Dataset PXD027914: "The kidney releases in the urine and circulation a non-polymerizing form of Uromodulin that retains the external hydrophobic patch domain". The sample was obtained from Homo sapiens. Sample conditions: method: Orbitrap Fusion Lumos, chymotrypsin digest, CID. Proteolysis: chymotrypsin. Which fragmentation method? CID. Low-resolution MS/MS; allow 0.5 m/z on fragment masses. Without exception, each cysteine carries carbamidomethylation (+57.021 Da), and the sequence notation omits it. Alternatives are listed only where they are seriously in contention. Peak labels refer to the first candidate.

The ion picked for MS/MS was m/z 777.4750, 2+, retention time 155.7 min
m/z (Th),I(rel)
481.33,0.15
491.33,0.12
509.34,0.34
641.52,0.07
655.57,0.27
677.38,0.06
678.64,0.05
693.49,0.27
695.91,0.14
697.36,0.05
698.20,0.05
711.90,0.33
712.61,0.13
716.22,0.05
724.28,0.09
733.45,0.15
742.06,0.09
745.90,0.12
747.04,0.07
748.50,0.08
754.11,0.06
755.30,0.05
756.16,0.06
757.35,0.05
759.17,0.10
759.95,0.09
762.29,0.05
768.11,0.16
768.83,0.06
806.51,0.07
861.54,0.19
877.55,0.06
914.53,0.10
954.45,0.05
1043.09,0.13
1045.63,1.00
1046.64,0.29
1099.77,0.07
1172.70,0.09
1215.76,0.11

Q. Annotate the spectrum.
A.
mz,ion
693.49,y6
806.51,y7 +L
877.55,y8 +A
1045.63,y10 +PA
1215.76,y12 +GL
742.06,y15++ +PGL
509.34,b6
677.38,b8 +PA
748.50,b9 +A
861.54,b10 +L
1172.70,b13 +PTL
655.57,b14++ +H
711.90,b15++ +L
491.33,b6-H2O
481.33,a6
1046.64,y10 iso1

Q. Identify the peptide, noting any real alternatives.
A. APGLGLPAALPTLHLL
Probability: 99%

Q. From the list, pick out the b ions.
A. b6, b8, b9, b10, b13, b14 and b15.

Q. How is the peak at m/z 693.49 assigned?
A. Peak m/z 693.49 -> y6: the last 6 residues (PTLHLL), charge 1+.

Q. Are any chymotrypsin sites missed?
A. 3, on the C-terminal side of L4, L13 and L15.

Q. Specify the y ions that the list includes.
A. y6, y7, y8, y10, y12 and y15.